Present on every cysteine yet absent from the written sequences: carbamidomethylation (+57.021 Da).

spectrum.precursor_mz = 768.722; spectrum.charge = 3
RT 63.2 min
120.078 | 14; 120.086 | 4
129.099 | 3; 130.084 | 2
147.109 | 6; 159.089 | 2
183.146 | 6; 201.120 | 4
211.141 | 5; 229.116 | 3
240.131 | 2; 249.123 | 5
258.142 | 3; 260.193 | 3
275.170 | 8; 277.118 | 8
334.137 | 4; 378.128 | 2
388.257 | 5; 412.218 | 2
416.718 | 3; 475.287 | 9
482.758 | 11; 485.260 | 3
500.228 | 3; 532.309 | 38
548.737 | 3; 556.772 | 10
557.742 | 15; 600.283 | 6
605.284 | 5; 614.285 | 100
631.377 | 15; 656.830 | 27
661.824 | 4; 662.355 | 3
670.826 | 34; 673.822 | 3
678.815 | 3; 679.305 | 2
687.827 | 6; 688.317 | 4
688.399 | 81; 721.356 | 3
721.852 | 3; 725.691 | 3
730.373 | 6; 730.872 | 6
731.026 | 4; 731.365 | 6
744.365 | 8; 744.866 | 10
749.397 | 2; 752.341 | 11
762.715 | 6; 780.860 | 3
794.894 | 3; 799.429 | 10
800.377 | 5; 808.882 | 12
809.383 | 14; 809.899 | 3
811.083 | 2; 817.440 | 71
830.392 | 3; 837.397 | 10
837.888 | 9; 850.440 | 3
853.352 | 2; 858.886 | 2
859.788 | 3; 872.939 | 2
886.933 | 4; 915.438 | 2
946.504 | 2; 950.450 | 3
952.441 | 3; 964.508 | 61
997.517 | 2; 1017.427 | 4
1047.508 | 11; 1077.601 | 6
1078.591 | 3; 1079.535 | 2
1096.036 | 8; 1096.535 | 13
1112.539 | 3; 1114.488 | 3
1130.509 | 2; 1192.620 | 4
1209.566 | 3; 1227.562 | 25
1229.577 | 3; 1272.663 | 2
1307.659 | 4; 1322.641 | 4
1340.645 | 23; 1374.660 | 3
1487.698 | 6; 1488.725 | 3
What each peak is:
211.14	b2+
249.12	int(TF)
258.14	y2-NH3+
275.17	y2+
277.12	int(FE)
334.14	int(FEG)
378.13	int(FDD)
388.26	y3+
412.22	int(PSVQ)
416.72	b8-H2O++
475.29	y4+
482.76	y9++
532.31	y5+
556.77	b10++
605.28	b11-H2O++
614.29	b11++
631.38	y6+
661.82	b12-H2O++
662.36	b6+
670.83	b12++
688.40	y7+
731.03	y20+++
731.37	y20+++ 13C
744.37	b13++
744.87	b13++ 13C
749.40	b7+
762.72	precursor-H2O+++
799.43	y8-H2O+
800.38	b14-NH3++
808.88	b14++
809.38	b14++ 13C
817.44	y8+
837.40	b15++
850.44	b8+
886.93	b16++
915.44	b17++
946.50	y9-H2O+
950.45	b18-NH3++
964.51	y9+
997.52	b9+
1047.51	y19++
1077.60	y10+
1079.54	b20++
1096.04	y20++
1096.54	y20++ 13C
1112.54	b10+
1192.62	y11+
1227.56	b11+
1307.66	y12+
1322.64	b12-H2O+
1340.65	b12+
Top hit: LPSVQHSTFDDLFEGVGSLQK
Confidence: 0.99
PTMs: none
Monoisotopic mass: 2303.1434 Da
Intensity explained: 76%
Protein match: Uncharacterized protein C1F5.05c (SPAC1F5.05c, Q10060)
Protein positions: 103-123
Precursor neutral mass: 2303.144 Da

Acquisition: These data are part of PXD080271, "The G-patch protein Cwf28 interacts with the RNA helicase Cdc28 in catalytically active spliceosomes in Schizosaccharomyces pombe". Species of origin: Schizosaccharomyces pombe. Sample conditions: strain: h- cwf28-TAP::KanMX4; genotype: Cwf28 C-terminally TAP-tagged; material: tandem affinity purification eluate from cells; treatment: bait: Cwf28-TAP; medium: YE + 5S, 32 °C; extract: tandem affinity purification, tryptic digest. The digesting enzyme was trypsin. Instrument: LTQ Orbitrap Elite; fragmentation: HCD.